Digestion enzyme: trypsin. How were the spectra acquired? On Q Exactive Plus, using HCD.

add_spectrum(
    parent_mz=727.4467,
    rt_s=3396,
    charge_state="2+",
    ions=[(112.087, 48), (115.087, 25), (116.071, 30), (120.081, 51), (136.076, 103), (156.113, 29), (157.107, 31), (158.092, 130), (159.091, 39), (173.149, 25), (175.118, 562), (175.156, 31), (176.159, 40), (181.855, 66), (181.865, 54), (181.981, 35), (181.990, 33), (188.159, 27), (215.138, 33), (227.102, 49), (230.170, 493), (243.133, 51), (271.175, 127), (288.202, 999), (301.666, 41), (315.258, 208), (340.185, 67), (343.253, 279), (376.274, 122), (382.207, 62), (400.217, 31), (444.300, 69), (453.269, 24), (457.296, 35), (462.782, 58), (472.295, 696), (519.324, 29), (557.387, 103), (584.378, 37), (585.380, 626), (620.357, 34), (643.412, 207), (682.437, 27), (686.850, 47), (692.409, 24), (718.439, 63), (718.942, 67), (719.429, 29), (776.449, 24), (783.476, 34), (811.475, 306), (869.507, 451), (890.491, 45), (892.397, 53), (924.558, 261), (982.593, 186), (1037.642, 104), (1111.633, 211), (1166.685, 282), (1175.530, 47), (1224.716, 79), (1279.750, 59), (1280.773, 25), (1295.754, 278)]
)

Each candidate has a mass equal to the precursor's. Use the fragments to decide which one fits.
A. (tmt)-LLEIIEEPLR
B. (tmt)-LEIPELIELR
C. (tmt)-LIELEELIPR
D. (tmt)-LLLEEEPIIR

The answer is B. Ion matches (b and y): 8 for A, 14 for B, 6 for C and 6 for D.

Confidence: 99%
Fragment ions:
immonium R-NH3 112.087
y1-H2O 157.107
y1-NH3 158.092
y1 175.118
int. EI-CO 215.138
int. PE 227.102
whole tag 230.170
int. EI 243.133
y2-NH3 271.175
y2 288.202
a1 315.258
int. EIP 340.185
b1 343.253
y3-NH3 400.217
a2 444.300
int. IPEL 453.269
b2 472.295
a3 557.387
b3 585.380
y5 643.412
b4 682.437
prec-H2O++ 718.439
prec-H2O++ M+1 718.942
a5 783.476
b5 811.475
y7 869.507
b6 924.558
y8 982.593
b7 1037.642
y9 1111.633
b8 1166.685